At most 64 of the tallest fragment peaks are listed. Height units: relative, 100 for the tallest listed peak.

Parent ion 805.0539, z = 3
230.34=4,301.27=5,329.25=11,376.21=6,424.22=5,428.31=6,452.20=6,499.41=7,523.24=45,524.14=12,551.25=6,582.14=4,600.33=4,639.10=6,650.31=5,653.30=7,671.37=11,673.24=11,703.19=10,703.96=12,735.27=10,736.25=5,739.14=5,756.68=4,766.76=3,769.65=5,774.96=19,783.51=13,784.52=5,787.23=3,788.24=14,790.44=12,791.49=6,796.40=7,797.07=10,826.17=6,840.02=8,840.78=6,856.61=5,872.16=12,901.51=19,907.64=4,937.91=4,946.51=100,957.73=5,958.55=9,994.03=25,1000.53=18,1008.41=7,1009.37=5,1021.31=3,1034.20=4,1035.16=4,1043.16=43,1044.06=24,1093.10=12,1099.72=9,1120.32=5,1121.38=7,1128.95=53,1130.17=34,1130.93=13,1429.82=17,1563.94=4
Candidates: no peptide assigned
Precursor neutral mass: 2412.140 Da

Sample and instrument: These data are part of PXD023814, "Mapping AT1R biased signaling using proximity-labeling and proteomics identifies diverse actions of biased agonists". Derived from Homo sapiens. Sample conditions: material: cells (streptavidin-enriched proximity-labeled proteins); genotype: doxycycline-inducible AT1R-APEX overexpression; extract: biotin-streptavidin enrichment; method: TMT multiplexed labeling, Orbitrap. Proteolytic enzyme: trypsin. The technique used to fragment the peptides was CID. Fragment m/z values are accurate only to about 0.5.